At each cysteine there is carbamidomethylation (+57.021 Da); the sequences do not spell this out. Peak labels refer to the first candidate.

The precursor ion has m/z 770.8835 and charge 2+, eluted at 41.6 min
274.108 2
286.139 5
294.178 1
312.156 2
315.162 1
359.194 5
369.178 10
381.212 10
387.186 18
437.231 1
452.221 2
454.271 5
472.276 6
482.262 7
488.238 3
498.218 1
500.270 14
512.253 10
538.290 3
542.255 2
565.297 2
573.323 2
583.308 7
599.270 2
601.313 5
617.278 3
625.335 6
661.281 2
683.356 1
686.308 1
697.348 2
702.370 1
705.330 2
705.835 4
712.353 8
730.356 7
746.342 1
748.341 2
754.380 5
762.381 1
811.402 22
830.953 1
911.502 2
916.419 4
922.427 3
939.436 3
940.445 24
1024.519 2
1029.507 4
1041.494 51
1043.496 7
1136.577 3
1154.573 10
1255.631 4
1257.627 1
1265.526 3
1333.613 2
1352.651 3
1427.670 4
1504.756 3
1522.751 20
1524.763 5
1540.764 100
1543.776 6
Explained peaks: {"y9+": 1041.494, "y8+": 940.445, "y7+": 811.402, "b4+": 387.186, "b5+": 500.270, "y4+": 512.253, "y10+": 1154.573, "b4-H2O+": 369.178, "y3+": 381.212, "b7-H2O+": 712.353, "b6-H2O+": 583.308, "b5-H2O+": 482.262, "b7+": 730.356, "a5+": 472.276, "y5+": 625.335, "b3+": 286.139, "y6+": 754.380, "a4+": 359.194, "b6+": 601.313, "y13+": 1427.670, "y11+": 1255.631, "b9+": 916.419, "b10+": 1029.507, "y10-H2O+": 1136.577, "y12-H2O+": 1352.651, "y8-H2O+": 922.427, "a6+": 573.323, "y13-H2O++": 705.330, "y2+": 294.178, "a7+": 702.370}
Putative IDs:
1. IGDTLTEGEIMSFK | confident
PTMs: none | Formula: C67H109N15O24S | Calculated mass: 1539.7491 Da | Error: +2.2 ppm | Matched intensity: 57% | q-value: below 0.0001 | Protein: Peptide chain release factor 3 (prfC, A0A1M6S857) | Organism: Flavobacterium johnsoniae | Residues whose order the peaks leave open: G2-D3, F13-K14

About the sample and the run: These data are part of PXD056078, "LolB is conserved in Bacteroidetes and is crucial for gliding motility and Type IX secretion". Sample source (organism): Flavobacterium johnsoniae. Cleaved with trypsin. The data come from timsTOF Pro.